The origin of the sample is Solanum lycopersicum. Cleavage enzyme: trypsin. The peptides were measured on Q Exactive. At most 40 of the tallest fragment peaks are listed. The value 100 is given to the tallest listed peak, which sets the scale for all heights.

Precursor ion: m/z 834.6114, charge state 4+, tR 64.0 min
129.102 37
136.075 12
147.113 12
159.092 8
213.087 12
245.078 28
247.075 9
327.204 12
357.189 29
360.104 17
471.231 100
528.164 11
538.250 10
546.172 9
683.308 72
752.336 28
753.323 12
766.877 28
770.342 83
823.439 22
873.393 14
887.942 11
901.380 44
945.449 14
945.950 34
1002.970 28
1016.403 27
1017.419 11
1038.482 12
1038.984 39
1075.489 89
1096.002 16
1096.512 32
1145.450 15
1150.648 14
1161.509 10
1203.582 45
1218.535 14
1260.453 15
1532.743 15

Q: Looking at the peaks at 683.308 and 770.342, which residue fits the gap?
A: Here the gap is 87.034, a match for serine (S) with its residue mass of 87.032.

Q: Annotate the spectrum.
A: {"b4": 471.231, "y9": 1075.489, "b7": 770.342, "b6": 683.308, "y10": 1203.582, "b8": 901.380, "y1-H2O": 129.102, "y19++ isotope": 1096.512, "b3": 357.189, "internal DE": 245.078, "y13++": 766.877, "y17++": 1002.970, "b7-H2O": 752.336, "b9": 1016.403, "internal DED": 360.104, "y19++": 1096.002, "y13": 1532.743, "b10": 1145.450, "y16++": 945.449, "a8": 873.393, "internal PD": 213.087, "y1": 147.113, "b7-NH3": 753.323, "y18++": 1038.482, "y15++": 887.942, "y9++": 538.250, "internal MD": 247.075}

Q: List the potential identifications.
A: RAENPDSMDEDADDEISEIKPAHFEESMK (prob. 0.99)

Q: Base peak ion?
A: That's b4 at m/z 471.231, in other words the first 4 residues (RAEN), charge 1+.